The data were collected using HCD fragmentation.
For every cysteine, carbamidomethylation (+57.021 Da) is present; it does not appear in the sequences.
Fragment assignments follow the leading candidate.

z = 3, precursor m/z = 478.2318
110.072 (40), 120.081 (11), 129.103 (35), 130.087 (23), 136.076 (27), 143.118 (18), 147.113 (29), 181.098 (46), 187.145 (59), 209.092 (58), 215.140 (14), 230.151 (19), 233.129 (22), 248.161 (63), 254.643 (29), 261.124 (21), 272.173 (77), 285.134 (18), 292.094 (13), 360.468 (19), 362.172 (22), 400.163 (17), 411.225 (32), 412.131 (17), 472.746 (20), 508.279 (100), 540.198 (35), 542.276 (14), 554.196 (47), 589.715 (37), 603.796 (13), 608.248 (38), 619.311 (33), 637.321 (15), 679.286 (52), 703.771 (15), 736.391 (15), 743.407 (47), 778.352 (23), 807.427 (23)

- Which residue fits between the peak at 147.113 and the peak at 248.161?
  The residue mass of threonine (T) is 101.048, which matches the gap of 101.048.

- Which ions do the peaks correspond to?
  147.113 → y1
248.161 → y2
411.225 → y3
508.279 → y4
254.643 → y4++
637.321 → y5
736.391 → y6
807.427 → y7
472.746 → y8++
603.796 → y10++
129.103 → y1-H2O
130.087 → y1-NH3
230.151 → y2-H2O
619.311 → y5-H2O
209.092 → b2-H2O
608.248 → b5-H2O
679.286 → b6-H2O
778.352 → b7-H2O
233.129 → int PY-CO
261.124 → int PY
285.134 → int FH
362.172 → int PYT
400.163 → int DFH
110.072 → imm. H
120.081 → imm. F
136.076 → imm. Y

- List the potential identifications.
  * EPDFHAVEPYTK, high

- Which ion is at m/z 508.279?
  The ion y4 gives the peak at m/z 508.279; it corresponds to the last 4 residues (PYTK), charge 1+.

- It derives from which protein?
  Signal transducer and activator of transcription 1-alpha/beta (STAT1, P42224), residues 625 to 636.